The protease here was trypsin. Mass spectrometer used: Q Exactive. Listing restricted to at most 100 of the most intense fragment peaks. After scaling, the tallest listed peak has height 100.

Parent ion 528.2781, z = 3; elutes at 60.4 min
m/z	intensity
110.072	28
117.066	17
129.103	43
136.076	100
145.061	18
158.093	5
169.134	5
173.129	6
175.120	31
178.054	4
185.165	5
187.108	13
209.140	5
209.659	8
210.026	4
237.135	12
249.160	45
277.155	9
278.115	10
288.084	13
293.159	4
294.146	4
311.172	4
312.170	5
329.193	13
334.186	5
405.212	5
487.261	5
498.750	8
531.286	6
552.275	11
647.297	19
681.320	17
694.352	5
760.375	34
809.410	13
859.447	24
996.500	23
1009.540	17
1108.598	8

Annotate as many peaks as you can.
175.120: y1+, 329.193: y3+, 487.261: y5+, 647.297: y6+, 760.375: y7+, 859.447: y8+, 996.500: y9+, 498.750: y9++, 277.155: b2+, 158.093: y1-NH3+, 312.170: y3-NH3+, 249.160: a2+, 209.140: int VH-CO, 237.135: int VH, 278.115: int YN, 311.172: int NPV, 334.186: int PVH, 110.072: imm(H), 136.076: imm(Y)

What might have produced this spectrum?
{"LYNPVHVLC(cam)GTPGR": "99%"}
Probably co-isolated: SGDDVVSLKEYVDR (3+), giving 145.061: b2+, 552.275: y4+, 681.320: y5+, 809.410: y6+, 1108.598: y9+